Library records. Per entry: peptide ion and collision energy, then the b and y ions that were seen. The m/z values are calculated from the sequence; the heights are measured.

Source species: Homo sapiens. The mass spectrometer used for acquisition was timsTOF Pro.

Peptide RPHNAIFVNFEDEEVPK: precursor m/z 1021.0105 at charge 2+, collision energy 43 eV
244.166 : 68 (y2), 343.234 : 38 (y3), 472.277 : 67 (y4), 505.263 : 68 (b4), 576.300 : 49 (b5), 601.319 : 65 (y5)
689.384 : 54 (b6), 836.453 : 47 (b7), 935.521 : 40 (b8), 1106.500 : 100 (y9), 1205.568 : 42 (y10), 1698.787 : 58 (b14)

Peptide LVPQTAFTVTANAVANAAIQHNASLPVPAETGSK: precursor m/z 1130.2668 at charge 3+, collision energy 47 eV
213.160 : 43 (b2), 291.166 : 47 (y3), 310.213 : 81 (b3), 438.271 : 91 (b4), 521.257 : 70 (y5), 539.319 : 99 (b5)
610.356 : 16 (b6), 689.346 : 67 (y7), 757.424 : 43 (b7), 858.472 : 16 (b8), 885.468 : 87 (y9), 895.973 : 70 (y18^2+)
957.540 : 39 (b9), 988.513 : 100 (y20^2+), 998.552 : 57 (y10), 1038.048 : 63 (y21^2+), 1073.566 : 59 (y22^2+), 1085.584 : 91 (y11)
1129.625 : 20 (b11), 1130.588 : 79 (y23^2+), 1166.106 : 41 (y24^2+), 1216.630 : 100 (y25^2+), 1243.668 : 31 (b12), 1266.164 : 56 (y26^2+)
1316.688 : 91 (y27^2+), 1390.222 : 39 (y28^2+), 1425.741 : 79 (y29^2+), 1476.265 : 31 (y30^2+), 1588.820 : 29 (y32^2+)

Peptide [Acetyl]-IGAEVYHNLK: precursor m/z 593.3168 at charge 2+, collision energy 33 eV
213.123 : 39 (b2), 260.197 : 67 (y2), 284.160 : 56 (b3), 374.240 : 78 (y3), 413.203 : 47 (b4), 511.299 : 90 (y4)
512.271 : 42 (b5), 674.362 : 100 (y5), 675.335 : 27 (b6), 773.430 : 33 (y6), 812.394 : 27 (b7), 902.473 : 46 (y7)
926.437 : 63 (b8), 973.510 : 51 (y8), 1030.532 : 39 (y9), 1039.521 : 33 (b9)

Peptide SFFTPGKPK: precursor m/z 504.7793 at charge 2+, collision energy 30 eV
235.108 : 31 (b2), 244.166 : 55 (y2), 372.261 : 15 (y3), 382.176 : 51 (b3), 429.282 : 25 (y4), 526.335 : 100 (y5)
627.382 : 47 (y6), 774.451 : 45 (y7)